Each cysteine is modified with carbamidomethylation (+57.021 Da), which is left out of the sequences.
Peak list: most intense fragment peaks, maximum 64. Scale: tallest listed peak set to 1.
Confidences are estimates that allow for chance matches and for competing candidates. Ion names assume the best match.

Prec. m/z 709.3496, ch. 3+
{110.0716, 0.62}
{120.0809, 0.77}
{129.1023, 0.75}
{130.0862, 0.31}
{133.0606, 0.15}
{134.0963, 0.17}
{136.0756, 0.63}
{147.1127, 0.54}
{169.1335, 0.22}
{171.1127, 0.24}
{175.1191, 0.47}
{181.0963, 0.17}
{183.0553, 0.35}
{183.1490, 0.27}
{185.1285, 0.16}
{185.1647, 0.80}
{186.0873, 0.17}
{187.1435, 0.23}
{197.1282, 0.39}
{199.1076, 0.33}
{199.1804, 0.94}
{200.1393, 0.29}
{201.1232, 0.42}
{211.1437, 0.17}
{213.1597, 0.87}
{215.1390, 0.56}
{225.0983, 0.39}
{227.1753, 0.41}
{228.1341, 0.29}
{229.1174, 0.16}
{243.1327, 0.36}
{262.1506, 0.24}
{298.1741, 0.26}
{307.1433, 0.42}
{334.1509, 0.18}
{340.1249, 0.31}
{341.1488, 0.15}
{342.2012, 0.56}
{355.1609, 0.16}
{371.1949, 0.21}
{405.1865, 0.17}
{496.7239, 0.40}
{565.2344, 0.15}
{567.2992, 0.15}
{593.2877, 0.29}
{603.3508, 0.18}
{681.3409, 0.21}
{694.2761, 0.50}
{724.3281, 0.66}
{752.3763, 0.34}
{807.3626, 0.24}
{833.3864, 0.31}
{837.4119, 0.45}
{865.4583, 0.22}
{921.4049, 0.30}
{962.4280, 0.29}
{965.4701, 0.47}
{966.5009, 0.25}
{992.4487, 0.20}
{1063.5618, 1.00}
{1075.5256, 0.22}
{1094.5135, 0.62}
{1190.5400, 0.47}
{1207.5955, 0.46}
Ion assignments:
immonium H 110.0716
immonium F 120.0809
y_1-H2O 129.1023
y_1-NH3 130.0862
y_1 147.1127
b_2 225.0983
y_2 307.1433
b_3 340.1249
internal DPQ 341.1488
internal PQE 355.1609
internal QEL 371.1949
b_9 2+ 496.7239
b_5 565.2344
y_4 567.2992
y_5 681.3409
b_6 694.2761
y_6 752.3763
b_7 807.3626
y_7 865.4583
b_8 921.4049
y_8 966.5009
b_9 992.4487
y_9 1063.5618
Candidate: SHDPQELNAAPTLANFICK, probability 0.99
Mods: only the fixed ones
Chemical formula: C92H144N26O30S
Error: +0.3 ppm
Matched intensity: 36%
Cleavages seen: 15 of 18
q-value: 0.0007

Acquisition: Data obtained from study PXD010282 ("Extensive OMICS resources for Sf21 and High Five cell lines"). Organisms in this study: Spodoptera frugiperda and Trichoplusia ni. Digested with trypsin. Note that fragments of known charge are reported as if singly charged.